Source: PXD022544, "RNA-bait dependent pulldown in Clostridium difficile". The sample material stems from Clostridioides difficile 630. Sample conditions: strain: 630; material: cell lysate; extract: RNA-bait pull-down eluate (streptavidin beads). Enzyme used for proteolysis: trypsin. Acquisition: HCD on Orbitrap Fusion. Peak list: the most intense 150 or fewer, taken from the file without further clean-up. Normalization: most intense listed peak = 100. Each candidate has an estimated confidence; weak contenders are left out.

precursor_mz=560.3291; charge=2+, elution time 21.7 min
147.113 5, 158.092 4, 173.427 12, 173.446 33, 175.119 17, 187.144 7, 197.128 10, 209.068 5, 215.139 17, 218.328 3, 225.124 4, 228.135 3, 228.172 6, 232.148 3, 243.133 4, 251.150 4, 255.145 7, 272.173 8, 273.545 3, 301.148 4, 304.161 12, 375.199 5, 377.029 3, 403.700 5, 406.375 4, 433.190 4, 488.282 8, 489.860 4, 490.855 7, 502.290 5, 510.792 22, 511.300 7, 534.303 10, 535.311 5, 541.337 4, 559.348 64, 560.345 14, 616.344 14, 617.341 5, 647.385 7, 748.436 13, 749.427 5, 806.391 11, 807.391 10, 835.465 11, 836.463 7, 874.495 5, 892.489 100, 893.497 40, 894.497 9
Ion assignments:
175.119 y1 +R
272.173 y2 +P
534.303 y4 +YV
647.385 y5 +I
748.436 y6 +T
835.465 y7 +S
892.489 y8 +G
510.792 y9^2 +K
228.172 b2 +VK
749.427 b7
158.092 y1-NH3
255.145 y2-NH3
874.495 y8-H2O
502.290 y9-NH3^2
228.135 b5-H2O^2
187.144 int(TI-CO)
197.128 int(VP)
215.139 int(TI)
535.311 y4 13C
836.463 y7 13C
893.497 y8 13C
894.497 y8 13C2
Interpretation: VKGSTIYVPR (confident, 99%)
PTMs: none; Chemical formula: C51H86N14O14; Calculated monoisotopic mass: 1118.6448 Da; Bond coverage: 9 of 9; Measured neutral mass: 1118.644 Da; Stretches of unproven order: none